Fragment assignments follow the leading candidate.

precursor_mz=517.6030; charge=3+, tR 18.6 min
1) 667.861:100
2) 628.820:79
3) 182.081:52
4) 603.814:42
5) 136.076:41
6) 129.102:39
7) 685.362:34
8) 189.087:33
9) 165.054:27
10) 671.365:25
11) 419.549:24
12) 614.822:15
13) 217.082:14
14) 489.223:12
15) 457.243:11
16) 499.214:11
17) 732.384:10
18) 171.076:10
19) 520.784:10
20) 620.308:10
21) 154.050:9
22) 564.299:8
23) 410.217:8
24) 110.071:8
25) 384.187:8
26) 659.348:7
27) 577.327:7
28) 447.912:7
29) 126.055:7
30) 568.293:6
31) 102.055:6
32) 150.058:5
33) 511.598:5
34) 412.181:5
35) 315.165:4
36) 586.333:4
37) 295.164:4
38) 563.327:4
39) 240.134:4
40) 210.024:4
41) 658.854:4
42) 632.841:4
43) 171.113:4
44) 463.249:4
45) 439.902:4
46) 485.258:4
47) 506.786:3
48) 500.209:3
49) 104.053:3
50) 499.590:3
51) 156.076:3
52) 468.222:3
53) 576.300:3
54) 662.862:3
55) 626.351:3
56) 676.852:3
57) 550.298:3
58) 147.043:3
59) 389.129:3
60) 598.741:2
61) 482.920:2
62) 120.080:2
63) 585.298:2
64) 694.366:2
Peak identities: 182.08 (y1) | 295.16 (y2) | 568.29 (y9++) | 603.81 (y10++) | 667.86 (y11++) | 732.38 (y12++) | 217.08 (b2) | 564.30 (b10++) | 628.82 (b11++) | 685.36 (b12++) | 658.85 (y11-H2O++) | 659.35 (y11-NH3++) | 620.31 (b11-NH3++) | 676.85 (b12-NH3++) | 189.09 (a2) | 511.60 (precursor-H2O+++) | 102.06 (Imm-E) | 136.08 (Imm-Y)
Candidate: SEKAARARQEELY
Probability: 99%
Modified residues: none
Calculated monoisotopic mass: 1549.7849 Da
Mass error: +1.5 ppm
Share of listed intensity explained: 58%
Cleavages seen: 7 of 12
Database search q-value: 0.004
Organism: Homo sapiens

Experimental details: The material is from Homo sapiens. The sample was digested using chymotrypsin. Tandem mass spectra were obtained on Q Exactive Plus by means of HCD fragmentation.